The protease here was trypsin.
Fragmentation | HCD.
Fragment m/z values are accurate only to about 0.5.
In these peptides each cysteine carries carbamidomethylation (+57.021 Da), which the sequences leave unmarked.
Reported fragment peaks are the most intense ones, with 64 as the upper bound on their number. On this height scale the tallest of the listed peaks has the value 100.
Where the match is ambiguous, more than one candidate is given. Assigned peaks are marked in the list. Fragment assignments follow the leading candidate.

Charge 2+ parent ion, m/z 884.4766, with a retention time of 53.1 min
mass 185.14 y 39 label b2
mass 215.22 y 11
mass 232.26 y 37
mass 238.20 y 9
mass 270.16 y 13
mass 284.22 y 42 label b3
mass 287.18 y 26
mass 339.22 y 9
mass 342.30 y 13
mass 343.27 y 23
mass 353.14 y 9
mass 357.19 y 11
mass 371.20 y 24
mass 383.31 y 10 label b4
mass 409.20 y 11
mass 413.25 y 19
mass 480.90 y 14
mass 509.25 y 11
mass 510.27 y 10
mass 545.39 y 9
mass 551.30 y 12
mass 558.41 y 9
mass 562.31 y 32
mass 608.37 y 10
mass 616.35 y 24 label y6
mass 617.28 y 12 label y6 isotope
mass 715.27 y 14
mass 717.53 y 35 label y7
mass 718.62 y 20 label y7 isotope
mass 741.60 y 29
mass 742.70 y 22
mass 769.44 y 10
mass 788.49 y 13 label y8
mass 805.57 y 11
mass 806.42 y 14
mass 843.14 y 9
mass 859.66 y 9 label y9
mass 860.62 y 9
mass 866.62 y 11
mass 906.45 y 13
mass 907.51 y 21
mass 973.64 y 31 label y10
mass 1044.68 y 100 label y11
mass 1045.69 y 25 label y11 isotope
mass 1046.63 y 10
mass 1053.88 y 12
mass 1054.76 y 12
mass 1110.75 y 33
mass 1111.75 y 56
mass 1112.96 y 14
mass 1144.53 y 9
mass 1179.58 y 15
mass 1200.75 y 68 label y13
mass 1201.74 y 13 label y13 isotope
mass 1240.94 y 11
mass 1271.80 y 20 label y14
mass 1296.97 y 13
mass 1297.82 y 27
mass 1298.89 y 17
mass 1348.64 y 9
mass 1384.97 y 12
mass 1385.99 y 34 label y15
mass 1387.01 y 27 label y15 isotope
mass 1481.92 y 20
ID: ALVVNAGVANAATGQQGAR - 99%
Modifications: none | Theoretical neutral mass: 1766.9387 Da | Precursor mass error: -0.1 ppm | Explained intensity: 41% | Bonds covered: 11 of 18 | Protein match: Arginine biosynthesis bifunctional protein ArgJ (argJ, Q9RTQ2) | Taxon: Deinococcus radiodurans | Neutral mass: 1766.939 Da